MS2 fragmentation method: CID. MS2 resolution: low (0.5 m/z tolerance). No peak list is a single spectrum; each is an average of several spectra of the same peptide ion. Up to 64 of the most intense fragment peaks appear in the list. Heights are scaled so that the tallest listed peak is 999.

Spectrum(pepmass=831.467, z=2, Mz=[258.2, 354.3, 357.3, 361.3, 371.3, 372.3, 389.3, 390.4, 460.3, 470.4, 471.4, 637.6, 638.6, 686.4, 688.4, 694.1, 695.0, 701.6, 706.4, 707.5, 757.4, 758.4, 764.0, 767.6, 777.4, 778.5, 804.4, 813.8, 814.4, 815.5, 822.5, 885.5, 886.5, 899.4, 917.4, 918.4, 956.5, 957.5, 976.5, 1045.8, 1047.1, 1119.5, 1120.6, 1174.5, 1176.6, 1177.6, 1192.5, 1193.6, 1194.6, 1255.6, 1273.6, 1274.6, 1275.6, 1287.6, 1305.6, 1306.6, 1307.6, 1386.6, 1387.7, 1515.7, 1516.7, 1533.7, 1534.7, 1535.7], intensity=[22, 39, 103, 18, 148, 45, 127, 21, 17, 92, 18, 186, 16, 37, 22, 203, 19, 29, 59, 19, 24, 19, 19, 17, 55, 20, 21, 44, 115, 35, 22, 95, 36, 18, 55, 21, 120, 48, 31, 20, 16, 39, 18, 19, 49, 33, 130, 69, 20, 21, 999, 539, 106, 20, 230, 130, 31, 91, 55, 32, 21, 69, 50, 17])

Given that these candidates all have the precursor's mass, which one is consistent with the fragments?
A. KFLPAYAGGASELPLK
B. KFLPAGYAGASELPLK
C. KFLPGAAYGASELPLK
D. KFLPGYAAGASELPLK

Choose D, KFLPGYAAGASELPLK. Totals of matched b and y ions: 20 for A, 21 for B, 20 for C and 24 for D.

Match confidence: high, 99%
Fragment annotation:
m/z 258.2: b2-H2O
m/z 357.3: y3
m/z 371.3: b3-H2O
m/z 389.3: b3
m/z 390.4: b3 13C
m/z 470.4: y4
m/z 471.4: y4 13C
m/z 637.6: y13++
m/z 686.4: y6
m/z 688.4: b6-H2O
m/z 694.1: y14++
m/z 706.4: b6
m/z 707.5: b6 13C
m/z 757.4: y7
m/z 777.4: b7
m/z 778.5: b7 13C
m/z 814.4: y8
m/z 815.5: y8 13C
m/z 822.5: parent-H2O++
m/z 885.5: y9
m/z 886.5: y9 13C
m/z 956.5: y10
m/z 957.5: y10 13C
m/z 976.5: b10
m/z 1119.5: y11
m/z 1120.6: y11 13C
m/z 1176.6: y12
m/z 1177.6: y12 13C
m/z 1192.5: b12
m/z 1193.6: b12 13C
m/z 1255.6: y13-H2O
m/z 1273.6: y13
m/z 1274.6: y13 13C
m/z 1287.6: b13-H2O
m/z 1305.6: b13
m/z 1306.6: b13 13C
m/z 1386.6: y14
m/z 1387.7: y14 13C
m/z 1533.7: y15
m/z 1534.7: y15 13C